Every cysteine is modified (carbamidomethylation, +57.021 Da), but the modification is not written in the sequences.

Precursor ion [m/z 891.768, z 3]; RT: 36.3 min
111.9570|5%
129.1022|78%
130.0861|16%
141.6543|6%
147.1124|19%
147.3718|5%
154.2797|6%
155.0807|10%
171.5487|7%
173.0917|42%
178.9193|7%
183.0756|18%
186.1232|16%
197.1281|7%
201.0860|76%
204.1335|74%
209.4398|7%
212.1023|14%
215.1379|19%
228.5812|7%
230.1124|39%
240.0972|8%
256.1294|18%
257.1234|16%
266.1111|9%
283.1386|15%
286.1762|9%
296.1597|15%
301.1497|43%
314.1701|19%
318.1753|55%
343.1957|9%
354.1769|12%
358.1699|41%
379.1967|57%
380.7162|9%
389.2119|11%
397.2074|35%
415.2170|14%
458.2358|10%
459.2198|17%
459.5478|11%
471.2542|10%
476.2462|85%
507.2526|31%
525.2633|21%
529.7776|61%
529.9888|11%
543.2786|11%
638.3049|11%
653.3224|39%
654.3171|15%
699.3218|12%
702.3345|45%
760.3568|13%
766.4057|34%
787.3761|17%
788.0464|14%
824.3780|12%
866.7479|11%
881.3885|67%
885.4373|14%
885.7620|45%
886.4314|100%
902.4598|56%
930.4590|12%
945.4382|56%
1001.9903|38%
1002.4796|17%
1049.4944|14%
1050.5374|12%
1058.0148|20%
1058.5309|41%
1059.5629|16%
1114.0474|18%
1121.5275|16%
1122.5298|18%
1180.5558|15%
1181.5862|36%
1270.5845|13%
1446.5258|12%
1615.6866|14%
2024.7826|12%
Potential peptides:
* EALTQQLKNEDETDRPSLESANGK - 0.99
Mods: none
Chemical formula: C109H181N33O45
Share of listed intensity explained: 72%
Source protein: ADP-ribosylation factor-like protein 13B (ARL13B, Q3SXY8)
Residues: 322-345
Species: Homo sapiens
Residues whose order the peaks leave open: E1-A2, E10-D11, E12-D14, P16-E19
Assigned peaks: 147.1124 [y1], 204.1335 [y2], 318.1753 [y3], 389.2119 [y4], 476.2462 [y5], 902.4598 [y9], 529.7776 [y10++], 702.3345 [y13++], 824.3780 [y15++], 881.3885 [y16++], 945.4382 [y17++], 1001.9903 [y18++], 1180.5558 [y21++], 787.3761 [y21+++], 201.0860 [b2], 314.1701 [b3], 415.2170 [b4], 543.2786 [b5], 886.4314 [b15++], 129.1022 [y1-H2O], 130.0861 [y1-NH3], 186.1232 [y2-H2O], 301.1497 [y3-NH3], 458.2358 [y5-H2O], 459.2198 [y5-NH3], 230.1124 [y5-NH3++], 885.4373 [y9-NH3], 1121.5275 [y20-NH3++], 183.0756 [b2-H2O], 296.1597 [b3-H2O], 397.2074 [b4-H2O], 525.2633 [b5-H2O], 653.3224 [b6-H2O], 654.3171 [b6-NH3], 766.4057 [b7-H2O], 173.0917 [a2], 286.1762 [a3], 885.7620 [parent-H2O+++], 197.1281 [internal LT-H2O], 215.1379 [internal LT], 257.1234 [internal QQ], 343.1957 [internal LTQ], 358.1699 [internal TQQ], 471.2542 [internal LTQQ]

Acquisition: Biological source: Homo sapiens. The peptides come from proteins digested with trypsin. Fragmentation was carried out by HCD.